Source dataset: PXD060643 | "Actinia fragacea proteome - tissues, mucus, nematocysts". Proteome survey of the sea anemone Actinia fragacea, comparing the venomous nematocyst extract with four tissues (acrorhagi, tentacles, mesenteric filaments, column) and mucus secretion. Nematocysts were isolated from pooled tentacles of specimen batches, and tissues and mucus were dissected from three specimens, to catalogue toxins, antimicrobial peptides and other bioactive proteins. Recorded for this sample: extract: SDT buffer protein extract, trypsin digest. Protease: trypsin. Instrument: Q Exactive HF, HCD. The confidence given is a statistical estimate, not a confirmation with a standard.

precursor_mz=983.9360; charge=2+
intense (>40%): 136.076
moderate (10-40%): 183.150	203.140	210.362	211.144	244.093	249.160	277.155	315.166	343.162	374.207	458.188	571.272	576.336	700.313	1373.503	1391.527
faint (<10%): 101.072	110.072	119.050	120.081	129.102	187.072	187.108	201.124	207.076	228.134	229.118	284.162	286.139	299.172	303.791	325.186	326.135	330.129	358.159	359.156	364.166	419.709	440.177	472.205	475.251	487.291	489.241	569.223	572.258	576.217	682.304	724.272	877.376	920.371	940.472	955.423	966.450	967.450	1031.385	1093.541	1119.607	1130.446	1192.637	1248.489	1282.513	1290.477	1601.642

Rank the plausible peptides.
GADVDLEDEGEC[Carbamidomethyl]TPLYIA (0.99)

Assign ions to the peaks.
a2 101.072, imm. Y 136.076, int PL-CO 183.150, int AD 187.072, int DL-CO 201.124, y2 203.140, int PL 211.144, int DL 229.118, b3 244.093, int LY-CO 249.160, int LY 277.155, int ADV 286.139, a4 315.166, int DVD 330.129, b4 343.162, int DLE 358.159, int PLY 374.207, b5-H2O 440.177, b5 458.188, int TPLY 475.251, int PLYI 487.291, b6 571.272, y5 576.336, b7-H2O 682.304, b7 700.313, y8 966.450, y8 isotope 967.450, b11 1130.446, b12 1290.477, b13-H2O 1373.503, b13 1391.527, b15 1601.642